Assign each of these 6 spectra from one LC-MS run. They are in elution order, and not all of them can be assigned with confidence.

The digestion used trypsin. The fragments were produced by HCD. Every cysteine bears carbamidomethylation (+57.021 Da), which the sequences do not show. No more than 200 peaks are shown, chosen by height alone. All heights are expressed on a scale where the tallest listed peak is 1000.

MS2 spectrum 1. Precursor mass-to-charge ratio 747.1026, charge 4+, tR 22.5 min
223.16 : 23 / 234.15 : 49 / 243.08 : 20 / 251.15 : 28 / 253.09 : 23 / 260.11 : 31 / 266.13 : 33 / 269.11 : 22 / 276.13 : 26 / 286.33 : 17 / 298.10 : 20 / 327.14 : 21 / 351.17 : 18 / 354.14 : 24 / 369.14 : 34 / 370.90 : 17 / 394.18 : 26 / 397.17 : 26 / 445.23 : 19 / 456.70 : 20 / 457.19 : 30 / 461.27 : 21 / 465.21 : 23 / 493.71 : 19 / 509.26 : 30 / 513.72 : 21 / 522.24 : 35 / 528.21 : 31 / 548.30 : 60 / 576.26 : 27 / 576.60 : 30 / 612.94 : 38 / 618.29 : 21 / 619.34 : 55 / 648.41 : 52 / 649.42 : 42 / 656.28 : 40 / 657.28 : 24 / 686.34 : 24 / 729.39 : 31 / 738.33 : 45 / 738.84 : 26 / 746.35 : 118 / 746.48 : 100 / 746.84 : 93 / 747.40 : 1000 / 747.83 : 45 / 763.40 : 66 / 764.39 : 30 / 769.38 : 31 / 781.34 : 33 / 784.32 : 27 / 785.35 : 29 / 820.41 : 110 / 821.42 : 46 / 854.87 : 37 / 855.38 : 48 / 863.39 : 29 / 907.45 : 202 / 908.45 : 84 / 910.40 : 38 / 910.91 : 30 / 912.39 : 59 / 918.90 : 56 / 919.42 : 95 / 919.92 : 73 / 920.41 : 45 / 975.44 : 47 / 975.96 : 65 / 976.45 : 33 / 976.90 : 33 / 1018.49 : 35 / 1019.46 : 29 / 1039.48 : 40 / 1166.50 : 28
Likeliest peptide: MQMHQQQQFQQHQQLQSGGSASNLSK selected as M+1 (0.98)
Monoisotopic mass: 2983.3777 Da
Intensity explained: 34%
Precursor neutral mass: 2984.381 Da (M+1 peak)
What each peak is:
  234.15 y(2)
  461.27 y(4)
  548.30 y(5)
  619.34 y(6)
  763.40 y(8)
  820.41 y(9)
  907.45 y(10)
  260.11 b(2)
  528.21 b(4)
  784.32 b(6)
  912.39 b(7)
  456.70 b(7)++
  854.87 b(13)++
  918.90 b(14)++
  612.94 b(14)+++
  975.44 b(15)++
  1039.48 b(16)++
  1018.49 y(11)-NH3
  509.26 y(11)-H2O++
  243.08 b(2)-NH3
  910.40 b(14)-NH3++
  266.13 int(HQ)
  276.13 int(QF)
  394.18 int(HQQ)
  397.17 int(QMH)
  522.24 int(HQQQ)
  821.42 y(9) isotope
  908.45 y(10) isotope
  910.91 b(14)-NH3++ isotope

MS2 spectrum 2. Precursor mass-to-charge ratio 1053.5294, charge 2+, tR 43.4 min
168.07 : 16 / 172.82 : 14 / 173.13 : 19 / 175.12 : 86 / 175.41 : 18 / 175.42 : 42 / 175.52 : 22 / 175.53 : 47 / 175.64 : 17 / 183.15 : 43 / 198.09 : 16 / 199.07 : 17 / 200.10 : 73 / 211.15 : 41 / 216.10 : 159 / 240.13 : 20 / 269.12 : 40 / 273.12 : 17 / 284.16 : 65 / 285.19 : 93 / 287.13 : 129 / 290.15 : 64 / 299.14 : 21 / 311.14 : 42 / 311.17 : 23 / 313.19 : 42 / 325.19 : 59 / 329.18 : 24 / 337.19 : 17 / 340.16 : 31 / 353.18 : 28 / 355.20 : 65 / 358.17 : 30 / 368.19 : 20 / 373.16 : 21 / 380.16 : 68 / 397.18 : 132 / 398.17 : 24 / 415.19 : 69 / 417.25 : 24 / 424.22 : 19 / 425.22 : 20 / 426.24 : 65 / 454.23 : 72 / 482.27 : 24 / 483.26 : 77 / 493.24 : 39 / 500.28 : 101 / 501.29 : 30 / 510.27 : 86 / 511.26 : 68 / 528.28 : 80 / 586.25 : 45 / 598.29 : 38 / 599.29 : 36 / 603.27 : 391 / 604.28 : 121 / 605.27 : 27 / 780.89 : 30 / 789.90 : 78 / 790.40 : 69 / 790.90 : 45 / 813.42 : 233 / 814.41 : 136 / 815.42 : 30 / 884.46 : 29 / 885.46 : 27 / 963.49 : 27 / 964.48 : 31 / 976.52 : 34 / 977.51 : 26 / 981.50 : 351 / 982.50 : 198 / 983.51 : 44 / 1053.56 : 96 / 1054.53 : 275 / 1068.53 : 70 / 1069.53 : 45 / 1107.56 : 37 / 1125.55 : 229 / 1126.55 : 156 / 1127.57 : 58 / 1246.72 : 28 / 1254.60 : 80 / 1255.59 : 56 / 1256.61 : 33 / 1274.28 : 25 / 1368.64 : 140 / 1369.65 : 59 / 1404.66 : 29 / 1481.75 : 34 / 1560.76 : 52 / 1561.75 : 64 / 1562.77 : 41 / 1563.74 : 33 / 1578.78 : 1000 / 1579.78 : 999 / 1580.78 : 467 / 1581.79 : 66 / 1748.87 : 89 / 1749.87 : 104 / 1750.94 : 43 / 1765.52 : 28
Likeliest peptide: SQAAGLPLNEGSPAPLPSEDR (0.99)
Monoisotopic mass: 2105.0389 Da
Intensity explained: 80%
Precursor neutral mass: 2105.044 Da
Peptide ends: one end was not made by the enzyme
What each peak is:
  175.12 y(1)
  290.15 y(2)
  603.27 y(5)
  813.42 y(7)
  884.46 y(8)
  1068.53 y(10)
  1254.60 y(12)
  1368.64 y(13)
  1481.75 y(14)
  1578.78 y(15)
  789.90 y(15)++
  1748.87 y(17)
  216.10 b(2)
  287.13 b(3)
  358.17 b(4)
  415.19 b(5)
  528.28 b(6)
  981.50 b(10)
  1125.55 b(12)
  273.12 y(2)-NH3
  586.25 y(5)-NH3
  1560.76 y(15)-H2O
  1561.75 y(15)-NH3
  780.89 y(15)-H2O++
  198.09 b(2)-H2O
  199.07 b(2)-NH3
  269.12 b(3)-H2O
  340.16 b(4)-H2O
  397.18 b(5)-H2O
  398.17 b(5)-NH3
  510.27 b(6)-H2O
  511.26 b(6)-NH3
  963.49 b(10)-H2O
  964.48 b(10)-NH3
  1107.56 b(12)-H2O
  500.28 a(6)
  183.15 int(LP-CO)
  200.10 int(QA)
  211.15 int(LP)
  313.19 int(AAGL)
  325.19 int(PLN)
  353.18 int(SPAP)
  454.23 int(PLNE)
  598.29 int(PLNEGS)
  501.29 a(6) isotope
  604.28 y(5) isotope
  790.40 y(15)++ isotope
  790.90 y(15)++ 2nd isotope
  814.41 y(7) isotope
  815.42 y(7) 2nd isotope
  885.46 y(8) isotope
  982.50 b(10) isotope
  983.51 b(10) 2nd isotope
  1069.53 y(10) isotope
  1126.55 b(12) isotope
  1369.65 y(13) isotope
  1579.78 y(15) isotope
  1580.78 y(15) 2nd isotope
  1581.79 y(15) 3rd isotope
  1749.87 y(17) isotope

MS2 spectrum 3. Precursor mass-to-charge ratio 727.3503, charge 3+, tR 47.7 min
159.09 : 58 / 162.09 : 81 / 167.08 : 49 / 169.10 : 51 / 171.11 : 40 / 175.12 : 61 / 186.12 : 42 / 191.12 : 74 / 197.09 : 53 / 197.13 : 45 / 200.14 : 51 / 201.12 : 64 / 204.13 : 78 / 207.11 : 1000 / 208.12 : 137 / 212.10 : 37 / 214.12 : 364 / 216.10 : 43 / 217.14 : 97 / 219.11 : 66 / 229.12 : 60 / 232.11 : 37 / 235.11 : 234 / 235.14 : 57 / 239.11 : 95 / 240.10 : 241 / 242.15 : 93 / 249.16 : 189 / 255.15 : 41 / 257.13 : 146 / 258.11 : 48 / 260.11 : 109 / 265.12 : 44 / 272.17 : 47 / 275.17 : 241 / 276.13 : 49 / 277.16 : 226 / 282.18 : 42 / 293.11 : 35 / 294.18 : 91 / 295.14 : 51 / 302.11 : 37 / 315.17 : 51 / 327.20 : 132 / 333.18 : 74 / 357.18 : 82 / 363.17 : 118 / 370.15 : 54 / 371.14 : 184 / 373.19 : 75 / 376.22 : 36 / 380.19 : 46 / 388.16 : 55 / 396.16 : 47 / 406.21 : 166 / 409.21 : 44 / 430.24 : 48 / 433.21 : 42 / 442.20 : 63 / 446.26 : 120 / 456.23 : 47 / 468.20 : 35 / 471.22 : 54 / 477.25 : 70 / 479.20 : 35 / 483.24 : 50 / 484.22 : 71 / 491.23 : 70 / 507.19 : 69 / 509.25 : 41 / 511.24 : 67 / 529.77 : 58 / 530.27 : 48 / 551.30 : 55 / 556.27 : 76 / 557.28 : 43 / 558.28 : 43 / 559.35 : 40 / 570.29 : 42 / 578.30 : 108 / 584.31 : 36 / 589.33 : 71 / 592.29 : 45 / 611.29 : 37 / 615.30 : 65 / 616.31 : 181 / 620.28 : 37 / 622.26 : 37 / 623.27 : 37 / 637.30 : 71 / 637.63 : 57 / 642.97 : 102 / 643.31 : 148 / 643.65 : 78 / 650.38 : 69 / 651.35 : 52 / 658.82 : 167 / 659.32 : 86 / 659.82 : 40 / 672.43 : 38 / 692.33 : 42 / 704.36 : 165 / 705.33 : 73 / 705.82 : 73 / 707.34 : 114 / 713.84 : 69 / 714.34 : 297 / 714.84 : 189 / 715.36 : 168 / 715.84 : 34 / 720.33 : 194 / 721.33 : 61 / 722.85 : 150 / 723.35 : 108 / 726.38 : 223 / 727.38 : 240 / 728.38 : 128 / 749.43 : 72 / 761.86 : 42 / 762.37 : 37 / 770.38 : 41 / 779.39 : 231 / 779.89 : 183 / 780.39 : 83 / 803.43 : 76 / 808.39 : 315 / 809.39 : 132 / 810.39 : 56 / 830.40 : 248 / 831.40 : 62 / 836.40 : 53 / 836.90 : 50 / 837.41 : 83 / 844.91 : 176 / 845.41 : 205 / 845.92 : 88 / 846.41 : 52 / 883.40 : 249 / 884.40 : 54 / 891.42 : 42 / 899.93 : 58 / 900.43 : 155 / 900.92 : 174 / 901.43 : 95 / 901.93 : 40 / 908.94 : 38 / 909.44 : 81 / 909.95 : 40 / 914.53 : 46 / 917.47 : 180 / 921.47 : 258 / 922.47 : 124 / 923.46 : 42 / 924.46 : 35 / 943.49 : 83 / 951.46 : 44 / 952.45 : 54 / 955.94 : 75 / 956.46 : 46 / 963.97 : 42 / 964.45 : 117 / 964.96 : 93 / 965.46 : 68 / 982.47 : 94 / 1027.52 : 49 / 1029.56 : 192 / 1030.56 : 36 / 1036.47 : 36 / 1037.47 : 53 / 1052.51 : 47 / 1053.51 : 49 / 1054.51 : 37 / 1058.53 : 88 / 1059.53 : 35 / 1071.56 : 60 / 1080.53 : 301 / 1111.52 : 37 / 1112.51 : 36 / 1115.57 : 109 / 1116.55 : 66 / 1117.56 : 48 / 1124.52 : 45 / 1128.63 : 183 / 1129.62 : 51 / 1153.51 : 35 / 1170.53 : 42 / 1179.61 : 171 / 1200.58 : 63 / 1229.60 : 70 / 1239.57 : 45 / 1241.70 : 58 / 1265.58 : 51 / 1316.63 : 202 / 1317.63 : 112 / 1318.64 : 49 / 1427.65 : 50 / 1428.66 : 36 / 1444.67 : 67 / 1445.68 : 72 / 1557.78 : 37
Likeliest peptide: SFQQMIQSNGHLTETAMGAK selected as M+1 (0.99)
Monoisotopic mass: 2178.0198 Da
Intensity explained: 45%
Precursor neutral mass: 2179.029 Da (M+1 peak)
What each peak is:
  275.17 y(3)
  406.21 y(4)
  477.25 y(5)
  578.30 y(6)
  707.34 y(7)
  808.39 y(8)
  921.47 y(9)
  1058.53 y(10)
  529.77 y(10)++
  1115.57 y(11)
  558.28 y(11)++
  1229.60 y(12)
  615.30 y(12)++
  1316.63 y(13)
  658.82 y(13)++
  1444.67 y(14)
  722.85 y(14)++
  1557.78 y(15)
  779.39 y(15)++
  844.91 y(16)++
  908.94 y(17)++
  235.11 b(2)
  363.17 b(3)
  491.23 b(4)
  622.26 b(5)
  200.14 y(2)-H2O
  201.12 y(2)-NH3
  1427.65 y(14)-NH3
  713.84 y(14)-H2O++
  714.34 y(14)-NH3++
  770.38 y(15)-H2O++
  836.40 y(16)-NH3++
  899.93 y(17)-H2O++
  900.43 y(17)-NH3++
  963.97 y(18)-H2O++
  964.45 y(18)-NH3++
  207.11 a(2)
  216.10 int(QS)
  232.11 int(QM-CO)
  242.15 int(IQ)
  257.13 int(QQ)
  260.11 int(QM)
  276.13 int(FQ)
  373.19 int(QMI)
  388.16 int(QQM)
  396.16 int(SNGH)
  208.12 a(2) isotope
  530.27 y(10)++ isotope
  623.27 b(5) isotope
  659.32 y(13)++ isotope
  659.82 y(13)++ 2nd isotope
  714.84 y(14)-NH3++ isotope
  723.35 y(14)++ isotope
  779.89 y(15)++ isotope
  780.39 y(15)++ 2nd isotope
  809.39 y(8) isotope
  810.39 y(8) 2nd isotope
  836.90 y(16)-NH3++ isotope
  845.41 y(16)++ isotope
  845.92 y(16)++ 2nd isotope
  846.41 y(16)++ 3rd isotope
  900.92 y(17)-NH3++ isotope
  901.43 y(17)-NH3++ 2nd isotope
  901.93 y(17)-NH3++ 3rd isotope
  909.44 y(17)++ isotope
  909.95 y(17)++ 2nd isotope
  922.47 y(9) isotope
  964.96 y(18)-NH3++ isotope
  965.46 y(18)-NH3++ 2nd isotope
  1059.53 y(10) isotope
  1317.63 y(13) isotope
  1318.64 y(13) 2nd isotope
  1428.66 y(14)-NH3 isotope
  1445.68 y(14) isotope

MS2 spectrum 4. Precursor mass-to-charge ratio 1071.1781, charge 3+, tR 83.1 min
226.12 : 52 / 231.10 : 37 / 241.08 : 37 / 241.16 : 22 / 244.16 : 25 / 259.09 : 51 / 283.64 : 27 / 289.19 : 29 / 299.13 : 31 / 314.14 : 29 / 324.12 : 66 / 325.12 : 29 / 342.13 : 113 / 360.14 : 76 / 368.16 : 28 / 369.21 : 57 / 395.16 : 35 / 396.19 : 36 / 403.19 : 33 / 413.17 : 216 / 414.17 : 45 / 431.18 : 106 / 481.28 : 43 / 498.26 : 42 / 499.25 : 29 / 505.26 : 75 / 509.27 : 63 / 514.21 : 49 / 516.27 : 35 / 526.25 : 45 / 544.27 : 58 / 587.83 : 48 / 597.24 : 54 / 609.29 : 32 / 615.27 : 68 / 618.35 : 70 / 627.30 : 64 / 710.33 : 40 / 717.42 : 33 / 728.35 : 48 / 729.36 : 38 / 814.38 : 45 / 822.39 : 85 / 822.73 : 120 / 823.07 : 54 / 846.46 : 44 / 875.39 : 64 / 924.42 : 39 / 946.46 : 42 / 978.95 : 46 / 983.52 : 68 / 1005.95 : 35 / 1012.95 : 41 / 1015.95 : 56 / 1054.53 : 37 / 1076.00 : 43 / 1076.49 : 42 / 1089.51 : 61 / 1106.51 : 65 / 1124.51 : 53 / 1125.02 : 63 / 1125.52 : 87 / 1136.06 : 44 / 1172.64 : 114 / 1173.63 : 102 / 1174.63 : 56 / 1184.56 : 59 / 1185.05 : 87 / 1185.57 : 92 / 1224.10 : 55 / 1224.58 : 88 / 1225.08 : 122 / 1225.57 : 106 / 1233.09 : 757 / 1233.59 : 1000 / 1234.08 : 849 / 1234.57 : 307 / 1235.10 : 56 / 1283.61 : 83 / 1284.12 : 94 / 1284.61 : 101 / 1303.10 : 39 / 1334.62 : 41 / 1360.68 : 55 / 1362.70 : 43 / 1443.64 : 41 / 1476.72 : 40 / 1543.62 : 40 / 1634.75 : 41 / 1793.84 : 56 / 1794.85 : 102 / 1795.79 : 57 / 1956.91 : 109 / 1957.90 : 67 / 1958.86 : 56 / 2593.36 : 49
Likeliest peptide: EETALTTPPSNIYGNFDETFHEVLSEAAK selected as M+1 (0.99)
Monoisotopic mass: 3209.5041 Da
Intensity explained: 63%
Precursor neutral mass: 3210.512 Da (M+1 peak)
What each peak is:
  289.19 y(3)
  505.26 y(5)
  618.35 y(6)
  717.42 y(7)
  846.46 y(8)
  983.52 y(9)
  1360.68 y(12)
  1793.84 y(16)
  1956.91 y(17)
  978.95 y(17)++
  1184.56 y(21)++
  1233.09 y(22)++
  1283.61 y(23)++
  1476.72 y(27)++
  259.09 b(2)
  360.14 b(3)
  431.18 b(4)
  544.27 b(5)
  1224.58 y(22)-NH3++
  241.08 b(2)-H2O
  342.13 b(3)-H2O
  413.17 b(4)-H2O
  526.25 b(5)-H2O
  627.30 b(6)-H2O
  728.35 b(7)-H2O
  1124.51 b(11)-NH3
  231.10 a(2)
  403.19 a(4)
  516.27 a(5)
  299.13 int(PSN)
  396.19 int(PPSN)
  414.17 b(4)-H2O isotope
  729.36 b(7)-H2O isotope
  1125.52 b(11)-NH3 isotope
  1225.08 y(22)-NH3++ isotope
  1225.57 y(22)-NH3++ 2nd isotope
  1233.59 y(22)++ isotope
  1234.08 y(22)++ 2nd isotope
  1284.12 y(23)++ isotope
  1284.61 y(23)++ 2nd isotope
  1794.85 y(16) isotope
  1957.90 y(17) isotope

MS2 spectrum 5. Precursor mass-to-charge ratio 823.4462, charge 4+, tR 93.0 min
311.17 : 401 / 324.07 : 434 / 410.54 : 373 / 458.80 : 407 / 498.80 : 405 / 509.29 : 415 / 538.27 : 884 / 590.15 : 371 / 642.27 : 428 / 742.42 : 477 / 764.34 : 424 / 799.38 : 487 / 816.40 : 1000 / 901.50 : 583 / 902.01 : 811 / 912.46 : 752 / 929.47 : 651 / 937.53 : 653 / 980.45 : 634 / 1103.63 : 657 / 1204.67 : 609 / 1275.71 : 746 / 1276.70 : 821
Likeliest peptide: QTLCEIALIVTDSELNTIATGPDIVIHQPK selected as M+1 (0.60)
Precursor neutral mass: 3289.756 Da (M+1 peak)
What each peak is:
  509.29 y(4)
  1103.63 y(10)
  1204.67 y(11)
  1275.71 y(12)
  816.40 b(7)
  929.47 b(8)
  912.46 b(8)-NH3
  1276.70 y(12) isotope

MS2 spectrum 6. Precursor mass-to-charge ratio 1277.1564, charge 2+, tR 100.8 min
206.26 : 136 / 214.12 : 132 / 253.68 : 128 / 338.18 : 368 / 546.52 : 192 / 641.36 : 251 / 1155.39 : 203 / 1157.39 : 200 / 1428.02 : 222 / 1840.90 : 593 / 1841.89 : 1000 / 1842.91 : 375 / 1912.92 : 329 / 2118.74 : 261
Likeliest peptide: VNISNLAPTVISSDLEELFGDYR selected as M+1 (0.60)
Precursor neutral mass: 2552.298 Da (M+1 peak)
What each peak is:
  338.18 y(2)
  1840.90 y(16)
  214.12 b(2)
  641.36 b(6)
  1841.89 y(16) isotope
  1842.91 y(16) 2nd isotope